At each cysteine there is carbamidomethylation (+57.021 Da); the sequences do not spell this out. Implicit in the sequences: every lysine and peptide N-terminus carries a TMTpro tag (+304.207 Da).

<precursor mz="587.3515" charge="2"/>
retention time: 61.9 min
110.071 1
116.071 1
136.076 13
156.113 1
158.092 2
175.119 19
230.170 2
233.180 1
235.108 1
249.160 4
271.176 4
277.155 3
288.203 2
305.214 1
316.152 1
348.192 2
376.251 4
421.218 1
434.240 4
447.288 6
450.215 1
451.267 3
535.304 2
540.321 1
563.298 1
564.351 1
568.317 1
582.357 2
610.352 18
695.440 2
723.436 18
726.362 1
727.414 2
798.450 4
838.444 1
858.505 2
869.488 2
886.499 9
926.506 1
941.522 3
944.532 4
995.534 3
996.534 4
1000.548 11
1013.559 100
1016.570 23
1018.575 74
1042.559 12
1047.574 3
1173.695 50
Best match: AAYIYIR
Confidence: high, 99%
Mods: only the fixed ones
Molecular formula: C50[13C]7H89N11[15N]2O13
Calculated monoisotopic mass: 1172.6878 Da
Cleavages seen: 6 of 6
Neutral mass: 1172.688 Da
Stretches of unproven order: none
Fragment annotation:
immonium Y: 136.076
y1-NH3: 158.092
y1: 175.119
y2-NH3: 271.176
y2: 288.203
intact tag: 305.214
internal-AYI: 348.192
b1: 376.251
y3-NH3: 434.240
b2: 447.288
y3: 451.267
y4: 564.351
a3: 582.357
b3: 610.352
a4: 695.440
b4: 723.436
y5: 727.414
y6: 798.450
a5: 858.505
b5: 886.499
precursor: 1173.695

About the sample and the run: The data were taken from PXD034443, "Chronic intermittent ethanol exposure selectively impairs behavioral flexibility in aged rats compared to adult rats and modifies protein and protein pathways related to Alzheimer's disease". The sample under study is from Rattus norvegicus. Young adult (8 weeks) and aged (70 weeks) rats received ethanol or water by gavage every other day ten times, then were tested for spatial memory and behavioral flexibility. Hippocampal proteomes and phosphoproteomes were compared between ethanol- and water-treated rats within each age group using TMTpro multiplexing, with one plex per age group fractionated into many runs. enzyme=trypsin. Data acquired on Q Exactive HF.